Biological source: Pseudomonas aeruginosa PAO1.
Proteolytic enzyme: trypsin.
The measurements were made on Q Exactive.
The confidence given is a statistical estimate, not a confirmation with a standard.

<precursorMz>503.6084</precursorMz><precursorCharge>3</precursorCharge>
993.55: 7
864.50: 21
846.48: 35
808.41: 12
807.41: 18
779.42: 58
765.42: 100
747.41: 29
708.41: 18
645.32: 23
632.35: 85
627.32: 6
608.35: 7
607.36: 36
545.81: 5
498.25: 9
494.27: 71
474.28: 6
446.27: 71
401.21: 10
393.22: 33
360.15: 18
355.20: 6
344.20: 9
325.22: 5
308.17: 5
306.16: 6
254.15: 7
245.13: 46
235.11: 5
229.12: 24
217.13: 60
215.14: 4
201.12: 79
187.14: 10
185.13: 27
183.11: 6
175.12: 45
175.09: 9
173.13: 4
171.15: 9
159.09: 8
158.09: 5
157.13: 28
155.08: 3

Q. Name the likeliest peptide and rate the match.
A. IATDPFVGTLTFAR
Match confidence: confident

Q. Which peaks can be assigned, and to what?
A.
m/z 157.13: a2
m/z 158.09: y1-NH3
m/z 175.12: y1
m/z 185.13: b2
m/z 187.14: int. TL-CO
m/z 215.14: int. TL
m/z 217.13: int. PF-CO
m/z 245.13: int. PF
m/z 344.20: int. PFV
m/z 360.15: int. DPF
m/z 393.22: y3
m/z 401.21: b4
m/z 494.27: y4
m/z 498.25: b5
m/z 545.81: y10-H2O 2+
m/z 607.36: y5
m/z 627.32: b6-H2O
m/z 645.32: b6
m/z 708.41: y6
m/z 747.41: y7-H2O
m/z 765.42: y7
m/z 846.48: y8-H2O
m/z 864.50: y8
m/z 993.55: y9-H2O

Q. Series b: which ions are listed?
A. b2, b4, b5 and b6.

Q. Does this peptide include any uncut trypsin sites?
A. No, none.

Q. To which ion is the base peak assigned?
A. m/z 765.42 represents y7, namely the last 7 residues (GTLTFAR), charge 1+.

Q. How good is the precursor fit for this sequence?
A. The theoretical value, m/z 503.6084, yields a relative error of -0.1 ppm.